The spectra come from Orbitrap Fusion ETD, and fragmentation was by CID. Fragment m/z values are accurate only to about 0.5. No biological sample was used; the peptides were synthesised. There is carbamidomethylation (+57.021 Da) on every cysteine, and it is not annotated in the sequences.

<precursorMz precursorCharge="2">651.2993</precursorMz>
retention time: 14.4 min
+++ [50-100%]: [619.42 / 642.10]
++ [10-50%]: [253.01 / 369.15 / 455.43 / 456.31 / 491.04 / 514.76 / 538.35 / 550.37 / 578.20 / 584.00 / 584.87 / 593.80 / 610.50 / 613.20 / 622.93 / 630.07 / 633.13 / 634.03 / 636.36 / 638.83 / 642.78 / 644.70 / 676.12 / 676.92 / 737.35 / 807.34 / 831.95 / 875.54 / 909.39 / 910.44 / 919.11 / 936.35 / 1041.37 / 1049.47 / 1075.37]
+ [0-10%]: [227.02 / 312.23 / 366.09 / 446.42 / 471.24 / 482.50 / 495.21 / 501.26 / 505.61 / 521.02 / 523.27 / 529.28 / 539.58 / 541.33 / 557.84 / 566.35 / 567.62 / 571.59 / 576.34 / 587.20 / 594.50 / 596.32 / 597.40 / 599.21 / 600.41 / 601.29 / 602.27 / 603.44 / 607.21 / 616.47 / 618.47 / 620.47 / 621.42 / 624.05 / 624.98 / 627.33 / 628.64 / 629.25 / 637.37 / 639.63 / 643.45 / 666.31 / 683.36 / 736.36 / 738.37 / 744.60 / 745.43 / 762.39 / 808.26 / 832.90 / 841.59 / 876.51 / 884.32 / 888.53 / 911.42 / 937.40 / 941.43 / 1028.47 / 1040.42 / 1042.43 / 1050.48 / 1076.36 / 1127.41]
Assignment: DSASGM(+15.99)TPGLGHR - firm
Chemical formula: C51H84N18O20S
Share of listed intensity explained: 23%
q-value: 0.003
Precursor neutral mass: 1300.584 Da
Identified fragments: 312.23 is y2; 369.15 is y3; 514.76 is y10^2; 550.37 is y11^2; 593.80 is y12^2; 636.36 is y6; 637.37 is y6 13C; 642.10 is p-H2O^2; 666.31 is b7; 737.35 is y7; 738.37 is y7 13C; 884.32 is y8; 941.43 is y9; 1028.47 is y10; 1127.41 is b12